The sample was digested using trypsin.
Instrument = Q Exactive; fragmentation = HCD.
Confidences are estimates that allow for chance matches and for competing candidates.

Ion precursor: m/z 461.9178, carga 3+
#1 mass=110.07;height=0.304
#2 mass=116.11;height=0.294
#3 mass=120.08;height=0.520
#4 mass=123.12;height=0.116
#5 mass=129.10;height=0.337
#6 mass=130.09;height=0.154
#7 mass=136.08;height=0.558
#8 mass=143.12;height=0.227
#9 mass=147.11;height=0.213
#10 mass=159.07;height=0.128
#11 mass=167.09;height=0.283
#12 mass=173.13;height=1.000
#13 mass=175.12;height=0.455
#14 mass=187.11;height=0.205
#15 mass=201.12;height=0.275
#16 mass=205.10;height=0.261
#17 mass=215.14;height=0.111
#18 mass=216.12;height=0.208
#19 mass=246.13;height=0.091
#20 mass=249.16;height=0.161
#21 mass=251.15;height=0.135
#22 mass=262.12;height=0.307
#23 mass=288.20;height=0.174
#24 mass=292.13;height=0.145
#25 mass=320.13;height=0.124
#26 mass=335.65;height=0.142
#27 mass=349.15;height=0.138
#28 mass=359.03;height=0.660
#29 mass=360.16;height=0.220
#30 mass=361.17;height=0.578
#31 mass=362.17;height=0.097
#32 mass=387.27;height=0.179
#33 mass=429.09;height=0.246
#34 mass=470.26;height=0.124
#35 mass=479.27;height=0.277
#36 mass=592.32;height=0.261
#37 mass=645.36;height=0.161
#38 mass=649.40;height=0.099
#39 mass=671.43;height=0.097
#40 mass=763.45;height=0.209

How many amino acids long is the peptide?
Residues: 11.

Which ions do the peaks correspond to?
175.12 y1; 288.20 y2; 387.27 y3; 649.40 y5; 763.45 y6; 479.27 y7++; 592.32 y9++; 201.12 b2; 173.13 a2; 110.07 imm H; 136.08 imm Y

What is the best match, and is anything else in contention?
SLPEH(+57.02)NYVVLR
Probability: 0.90